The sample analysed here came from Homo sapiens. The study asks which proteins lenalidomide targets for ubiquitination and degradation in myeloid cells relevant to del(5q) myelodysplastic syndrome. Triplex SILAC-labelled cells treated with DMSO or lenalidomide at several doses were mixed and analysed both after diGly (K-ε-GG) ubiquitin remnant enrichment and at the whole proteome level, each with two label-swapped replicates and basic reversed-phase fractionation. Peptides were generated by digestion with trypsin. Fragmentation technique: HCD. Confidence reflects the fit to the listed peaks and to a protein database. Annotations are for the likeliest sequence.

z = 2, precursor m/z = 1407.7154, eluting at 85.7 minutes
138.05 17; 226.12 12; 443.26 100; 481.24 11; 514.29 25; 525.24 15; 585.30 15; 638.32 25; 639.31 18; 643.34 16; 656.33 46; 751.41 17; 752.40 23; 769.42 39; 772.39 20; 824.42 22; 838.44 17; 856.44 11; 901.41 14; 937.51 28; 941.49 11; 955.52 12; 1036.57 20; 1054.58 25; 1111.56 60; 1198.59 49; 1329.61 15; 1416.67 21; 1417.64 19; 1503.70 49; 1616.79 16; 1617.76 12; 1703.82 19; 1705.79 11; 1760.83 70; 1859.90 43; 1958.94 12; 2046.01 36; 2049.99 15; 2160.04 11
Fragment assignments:
226.12,internal PQ
443.26,y4
514.29,y5
585.30,b6
638.32,b7-H2O
639.31,b7-NH3
643.34,y6
656.33,b7
751.41,b8-H2O
752.40,b8-NH3
769.42,b8
772.39,y7
838.44,b9-H2O
856.44,b9
901.41,y8
937.51,b10-H2O
955.52,b10
1036.57,b11-H2O
1054.58,b11
1111.56,y10
1198.59,y11
1329.61,y12
1416.67,y13
1503.70,y14
1616.79,y15
1703.82,y16
1760.83,y17
1859.90,y18
1958.94,y19
2046.01,y20
Call: LSAQGQAISVVGSLSSMSPLEEEAPQAK (0.99)
Modified residues: none
Precursor mass error: +1.6 ppm
Intensity explained: 86%
Cleavages seen: 18 of 27
Source protein: Symplekin (SYMPK, Q92797)
Position in protein: 493-520
Taxon: Homo sapiens
Observed mass: 2813.416 Da